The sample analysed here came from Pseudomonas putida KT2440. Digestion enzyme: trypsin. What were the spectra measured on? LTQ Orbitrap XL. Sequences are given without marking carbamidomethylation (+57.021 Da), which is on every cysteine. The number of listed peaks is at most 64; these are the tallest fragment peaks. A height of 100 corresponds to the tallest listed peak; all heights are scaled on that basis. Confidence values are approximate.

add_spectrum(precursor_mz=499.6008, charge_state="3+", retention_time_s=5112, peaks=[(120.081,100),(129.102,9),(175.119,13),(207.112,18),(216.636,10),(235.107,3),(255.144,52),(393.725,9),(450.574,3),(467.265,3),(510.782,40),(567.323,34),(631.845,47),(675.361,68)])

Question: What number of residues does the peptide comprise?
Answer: Residue count: 12.

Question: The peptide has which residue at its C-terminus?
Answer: That is arginine (R).

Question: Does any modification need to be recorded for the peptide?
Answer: No, there is none to report.

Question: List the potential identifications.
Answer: FSELSKFPETRR
Confidence: very high

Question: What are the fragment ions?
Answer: 120.081 (F immonium), 175.119 (y1), 207.112 (a2), 216.636 (y3++), 235.107 (b2), 450.574 (y11+++), 467.265 (y7++), 510.782 (y8++), 567.323 (y9++), 631.845 (y10++), 675.361 (y11++)